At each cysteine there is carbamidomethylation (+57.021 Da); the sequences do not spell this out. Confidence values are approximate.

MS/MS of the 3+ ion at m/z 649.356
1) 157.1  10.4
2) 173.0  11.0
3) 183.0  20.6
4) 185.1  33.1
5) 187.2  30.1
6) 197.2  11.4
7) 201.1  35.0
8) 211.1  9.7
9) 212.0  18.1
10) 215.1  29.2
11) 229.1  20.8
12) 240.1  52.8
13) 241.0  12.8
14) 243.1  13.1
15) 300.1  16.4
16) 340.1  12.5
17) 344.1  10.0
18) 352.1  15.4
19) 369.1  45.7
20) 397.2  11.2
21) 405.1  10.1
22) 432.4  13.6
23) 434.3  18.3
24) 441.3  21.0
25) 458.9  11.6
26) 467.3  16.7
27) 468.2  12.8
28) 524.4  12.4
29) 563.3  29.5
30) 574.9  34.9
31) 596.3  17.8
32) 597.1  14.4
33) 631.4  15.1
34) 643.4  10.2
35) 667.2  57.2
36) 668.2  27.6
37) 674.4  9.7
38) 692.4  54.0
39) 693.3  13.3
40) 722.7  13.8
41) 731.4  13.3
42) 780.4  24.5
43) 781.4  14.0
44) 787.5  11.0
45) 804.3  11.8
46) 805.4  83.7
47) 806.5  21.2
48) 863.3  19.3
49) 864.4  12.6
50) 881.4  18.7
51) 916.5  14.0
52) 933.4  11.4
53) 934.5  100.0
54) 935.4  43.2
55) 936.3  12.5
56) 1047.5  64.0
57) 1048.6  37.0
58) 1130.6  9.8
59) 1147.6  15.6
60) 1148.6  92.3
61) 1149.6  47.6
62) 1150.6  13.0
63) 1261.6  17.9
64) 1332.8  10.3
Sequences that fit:
#1 QQEVEAITLELEELK(+8)R(+10) (prob. 0.99)
Modified residues: a heavy SILAC label on K15 and a heavy SILAC label on R16
Formula: C71[13C]12H142N16[15N]6O30
Intensity explained: 70%
Protein: Structural maintenance of chromosomes protein 2 (SMC2, O95347)
Protein positions: 816-831
Organism: Homo sapiens
Measured neutral mass: 1945.046 Da
Peak identities:
  934.5 y7+
  1148.6 y9+
  805.4 y6+
  1047.5 y8+
  667.2 y11++ or b6-H2O+
  692.4 y5+
  240.1 b2-NH3+
  1149.6 y9+ isotope
  369.1 b3-NH3+
  935.4 y7+ isotope
  1048.6 y8+ isotope
  574.9 y9++
  185.1 y1+
  563.3 y4+
  780.4 b7-H2O+
  806.5 y6+ isotope
  441.3 b8-H2O++
  229.1 a2+
  881.4 b15++ or b8-H2O+
  434.3 y3+
  1261.6 y10+
  596.3 b5-H2O+
  631.4 y10++
  916.5 y7-H2O+
  781.4 b7-H2O+ isotope
  693.3 y5+ isotope
  731.4 y12++
  524.4 y8++
  804.3 b14-H2O++
  787.5 y6-H2O+
  1332.8 y11+
  643.4 p-H2O+++
  1130.6 y9-H2O+
  674.4 y5-H2O+

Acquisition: The sample comes from Homo sapiens. The mass spectrometer used for acquisition was Orbitrap Fusion. Fragment m/z values are accurate only to about 0.5.